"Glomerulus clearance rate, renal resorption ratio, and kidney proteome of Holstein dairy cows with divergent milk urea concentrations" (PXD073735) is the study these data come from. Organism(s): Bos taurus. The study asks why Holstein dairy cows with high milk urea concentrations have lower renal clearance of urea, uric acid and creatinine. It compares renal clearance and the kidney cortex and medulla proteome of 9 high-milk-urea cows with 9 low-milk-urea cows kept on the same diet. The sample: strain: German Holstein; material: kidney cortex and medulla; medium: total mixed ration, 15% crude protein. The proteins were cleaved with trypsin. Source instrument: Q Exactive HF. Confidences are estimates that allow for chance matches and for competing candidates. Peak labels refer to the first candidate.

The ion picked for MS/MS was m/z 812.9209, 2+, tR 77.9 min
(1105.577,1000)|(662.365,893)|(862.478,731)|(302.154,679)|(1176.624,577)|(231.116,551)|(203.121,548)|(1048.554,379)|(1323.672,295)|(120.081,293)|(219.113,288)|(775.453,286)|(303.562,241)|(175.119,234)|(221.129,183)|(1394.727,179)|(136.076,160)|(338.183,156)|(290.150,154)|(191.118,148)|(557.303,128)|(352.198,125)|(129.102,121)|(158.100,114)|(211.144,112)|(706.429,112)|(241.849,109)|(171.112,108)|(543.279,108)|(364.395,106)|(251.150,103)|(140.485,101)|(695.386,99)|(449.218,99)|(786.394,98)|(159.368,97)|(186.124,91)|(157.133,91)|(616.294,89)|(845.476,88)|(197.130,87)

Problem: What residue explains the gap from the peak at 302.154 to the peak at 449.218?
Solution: The spacing comes out at 147.064. That corresponds to phenylalanine (F), residue mass 147.068.

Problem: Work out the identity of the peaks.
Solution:
- 175.119: y1
- 338.183: y2
- 662.365: y5
- 775.453: y6
- 862.478: y7
- 1048.554: y8
- 1105.577: y9
- 1176.624: y10
- 1323.672: y11
- 1394.727: y12
- 231.116: b2
- 302.154: b3
- 449.218: b4
- 203.121: a2
- 171.112: internal VA
- 191.118: internal AF-CO
- 197.130: internal PV
- 211.144: internal LP
- 219.113: internal AF
- 290.150: internal AFA
- 120.081: imm F
- 136.076: imm Y

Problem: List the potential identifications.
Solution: MVAFAGWSLPVQYR
Probability: 99%

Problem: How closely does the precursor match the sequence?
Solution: The m/z calculates to 812.9189, so the error is +2.5 ppm.

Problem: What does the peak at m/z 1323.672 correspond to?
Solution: The ion y11 gives the peak at m/z 1323.672; it corresponds to the last 11 residues (FAGWSLPVQYR), charge 1+.

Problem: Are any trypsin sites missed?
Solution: None.

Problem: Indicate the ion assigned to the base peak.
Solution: m/z 1105.577 is assigned as y9, that is, the last 9 residues (GWSLPVQYR), charge 1+.